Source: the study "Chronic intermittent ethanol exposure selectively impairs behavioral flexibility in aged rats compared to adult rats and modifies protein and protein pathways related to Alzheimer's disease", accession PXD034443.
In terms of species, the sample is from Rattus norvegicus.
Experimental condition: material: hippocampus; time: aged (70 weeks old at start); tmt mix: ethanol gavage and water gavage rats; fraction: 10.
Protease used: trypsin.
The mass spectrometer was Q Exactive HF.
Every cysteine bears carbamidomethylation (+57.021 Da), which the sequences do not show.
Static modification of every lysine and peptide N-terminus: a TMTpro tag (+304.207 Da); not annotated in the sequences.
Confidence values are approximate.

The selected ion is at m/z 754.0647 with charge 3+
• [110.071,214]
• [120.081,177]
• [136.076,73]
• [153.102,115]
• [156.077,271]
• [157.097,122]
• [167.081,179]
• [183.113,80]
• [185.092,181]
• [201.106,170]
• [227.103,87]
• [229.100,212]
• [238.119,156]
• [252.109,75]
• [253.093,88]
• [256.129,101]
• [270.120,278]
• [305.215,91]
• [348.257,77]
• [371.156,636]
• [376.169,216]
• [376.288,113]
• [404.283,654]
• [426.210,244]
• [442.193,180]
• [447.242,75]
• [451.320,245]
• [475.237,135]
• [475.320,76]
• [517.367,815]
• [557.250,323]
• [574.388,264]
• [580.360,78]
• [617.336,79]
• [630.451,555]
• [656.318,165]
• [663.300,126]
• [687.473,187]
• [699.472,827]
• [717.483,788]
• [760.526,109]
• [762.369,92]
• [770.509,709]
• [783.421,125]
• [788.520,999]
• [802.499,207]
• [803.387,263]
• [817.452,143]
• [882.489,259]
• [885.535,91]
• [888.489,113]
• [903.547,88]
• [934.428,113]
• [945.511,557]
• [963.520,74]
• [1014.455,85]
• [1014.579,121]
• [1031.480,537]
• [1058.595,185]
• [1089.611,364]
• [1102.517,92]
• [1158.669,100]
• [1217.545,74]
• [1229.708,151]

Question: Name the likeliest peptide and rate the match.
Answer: VIISAPSADAPMFVMGVNH
Certainty: very high

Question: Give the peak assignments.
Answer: 110.07 = immonium H; 120.08 = immonium F; 156.08 = y1; 157.10 = internal GV; 167.08 = internal PS-H2O; 185.09 = internal PS; 201.11 = internal PM-CO; 229.10 = internal PM; 238.12 = internal SAP-H2O; 252.11 = y2-H2O; 253.09 = y2-NH3; 256.13 = internal SAP; 270.12 = y2; 305.22 = intact tag; 371.16 = internal PSAD; 376.17 = internal PMF; 376.29 = a1; 404.28 = b1; 426.21 = y4; 442.19 = internal PSADA; 475.24 = internal PMFV; 517.37 = b2; 557.25 = y5; 630.45 = b3; 656.32 = y6; 663.30 = internal PMFVMG; 699.47 = b4-H2O; 717.48 = b4; 760.53 = a5; 770.51 = b5-H2O; 788.52 = b5; 803.39 = y7; 934.43 = y8; 1014.46 = y9-NH3; 1031.48 = y9; 1102.52 = y10; 1158.67 = b9; 1217.55 = y11; 1229.71 = b10